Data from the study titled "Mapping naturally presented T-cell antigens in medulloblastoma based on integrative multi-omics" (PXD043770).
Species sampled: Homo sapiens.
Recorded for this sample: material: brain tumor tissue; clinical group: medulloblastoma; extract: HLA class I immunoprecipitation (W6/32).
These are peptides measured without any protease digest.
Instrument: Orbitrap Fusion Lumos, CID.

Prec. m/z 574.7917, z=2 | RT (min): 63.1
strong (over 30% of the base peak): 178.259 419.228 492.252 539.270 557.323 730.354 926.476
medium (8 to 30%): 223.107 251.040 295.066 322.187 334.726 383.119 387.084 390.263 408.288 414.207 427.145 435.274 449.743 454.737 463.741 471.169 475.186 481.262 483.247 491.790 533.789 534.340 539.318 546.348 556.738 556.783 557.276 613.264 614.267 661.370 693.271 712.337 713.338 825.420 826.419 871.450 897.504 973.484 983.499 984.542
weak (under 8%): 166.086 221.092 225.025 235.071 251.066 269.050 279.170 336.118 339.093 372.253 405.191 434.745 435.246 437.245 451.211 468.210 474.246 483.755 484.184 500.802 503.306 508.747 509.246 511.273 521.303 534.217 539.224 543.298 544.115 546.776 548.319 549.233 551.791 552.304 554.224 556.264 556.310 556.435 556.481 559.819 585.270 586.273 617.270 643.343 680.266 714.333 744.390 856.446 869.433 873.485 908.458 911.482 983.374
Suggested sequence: M(ox)TRPDLPVGF
Chance of being right: 99%
Also possible: n/a
PTMs: oxidation on M1
Chemical formula: C51H81N13O15S
Theoretical neutral mass: 1147.5696 Da
Protein: Coagulation factor XIII A chain (F13A1, P00488)
Protein positions: 381-390
Taxon: Homo sapiens
Residues the ladder does not order: M1-R3, P4-D5
Fragment ions: 166.09 [y_1]; 223.11 [y_2]; 405.19 [b_3]; 414.21 [b_7++]; 419.23 [y_4]; 454.74 [b_8-H2O++]; 463.74 [b_8++]; 483.25 [b_9-H2O++]; 492.25 [b_9++]; 617.27 [b_5]; 712.34 [b_6-H2O]; 730.35 [b_6]; 744.39 [y_7]; 908.46 [b_8-H2O]; 926.48 [b_8]; 983.50 [b_9]